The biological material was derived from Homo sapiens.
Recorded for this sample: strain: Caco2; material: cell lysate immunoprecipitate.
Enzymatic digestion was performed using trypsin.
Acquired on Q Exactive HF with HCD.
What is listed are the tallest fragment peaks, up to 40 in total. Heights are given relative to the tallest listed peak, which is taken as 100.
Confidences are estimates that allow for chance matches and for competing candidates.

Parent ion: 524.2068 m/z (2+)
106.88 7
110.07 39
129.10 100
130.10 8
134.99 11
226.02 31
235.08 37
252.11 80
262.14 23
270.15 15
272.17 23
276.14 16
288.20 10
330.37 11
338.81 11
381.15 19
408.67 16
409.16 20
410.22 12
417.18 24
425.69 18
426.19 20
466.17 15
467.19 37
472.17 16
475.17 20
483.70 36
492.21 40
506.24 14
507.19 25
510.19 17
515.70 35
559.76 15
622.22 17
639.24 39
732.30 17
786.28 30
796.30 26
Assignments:
y2 262.14
y6 796.30
y7²⁺ 467.19
b2 252.11
b3 381.15
b4 510.19
b5 639.24
b6 786.28
y6-CH4SO 732.30
b2-NH3 235.08
b5-NH3 622.22
int(M(+15.99)K) 276.14
immonium H 110.07
Call: NHEEEM(+15.99)KD [99%]
Mods: oxidation on M6 | Formula: C40H62N12O19S | Theoretical neutral mass: 1046.3975 Da | Precursor error: +1.5 ppm | Explained intensity: 42% | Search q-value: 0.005 | Species: Homo sapiens | Observed mass: 1046.399 Da | Cleavage: one end was not made by the enzyme | Order not fixed by the main ion series: K7-D8